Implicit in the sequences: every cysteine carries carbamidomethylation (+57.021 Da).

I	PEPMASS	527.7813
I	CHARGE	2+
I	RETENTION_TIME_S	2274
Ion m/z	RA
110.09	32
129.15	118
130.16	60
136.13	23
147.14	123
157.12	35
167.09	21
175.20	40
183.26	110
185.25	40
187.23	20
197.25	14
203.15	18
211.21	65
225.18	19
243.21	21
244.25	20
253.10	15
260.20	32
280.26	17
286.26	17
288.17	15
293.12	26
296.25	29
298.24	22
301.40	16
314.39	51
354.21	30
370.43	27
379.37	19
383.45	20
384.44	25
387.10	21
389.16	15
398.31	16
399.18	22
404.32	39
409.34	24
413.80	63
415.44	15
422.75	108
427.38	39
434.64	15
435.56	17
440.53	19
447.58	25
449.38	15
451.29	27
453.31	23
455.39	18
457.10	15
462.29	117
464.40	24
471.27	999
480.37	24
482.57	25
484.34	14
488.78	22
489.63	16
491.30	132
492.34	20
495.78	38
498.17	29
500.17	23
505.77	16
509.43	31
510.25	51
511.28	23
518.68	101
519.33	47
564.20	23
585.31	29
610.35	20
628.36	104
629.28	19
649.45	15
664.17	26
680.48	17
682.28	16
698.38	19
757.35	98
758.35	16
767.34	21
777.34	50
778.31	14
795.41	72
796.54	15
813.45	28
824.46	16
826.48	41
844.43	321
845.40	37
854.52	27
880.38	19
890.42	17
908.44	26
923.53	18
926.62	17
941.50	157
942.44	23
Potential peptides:
1. LPSEHSGSLK (99%)
Mods: none
Formula: C45H75N13O16
Calculated mass: 1053.5455 Da
Precursor mass error: +2.4 ppm
Intensity explained: 65%
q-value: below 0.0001
Precursor neutral mass: 1053.548 Da
Residues whose order the peaks leave open: G7-S8
Annotation: y1 (147.14), y2 (260.20), y4 (404.32), y5 (491.30), y6 (628.36), y7 (757.35), y8 (844.43), y8^2 (422.75), y9 (941.50), y9^2 (471.27), b2 (211.21), b3 (298.24), b4 (427.38), b8 (795.41), b9 (908.44), y1-H2O (129.15), y2-NH3 (243.21), y8-H2O (826.48), y9-H2O^2 (462.29), b8-H2O (777.34), a2 (183.26), a4 (399.18), parent-H2O^2 (518.68), immonium H (110.09), y5+i (492.34), y6+i (629.28), y7+i (758.35), b8-H2O+i (778.31), b8+i (796.54), y8+i (845.40), y9+i (942.44)

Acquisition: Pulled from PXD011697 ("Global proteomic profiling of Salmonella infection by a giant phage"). The origin of the sample is Salmonella phage SPN3US. Conditions of this sample: material: cells; medium: M9CA medium with glucose. Protease: trypsin. The peptides were measured on Orbitrap Fusion Lumos. MS2 resolution: low (0.5 m/z tolerance).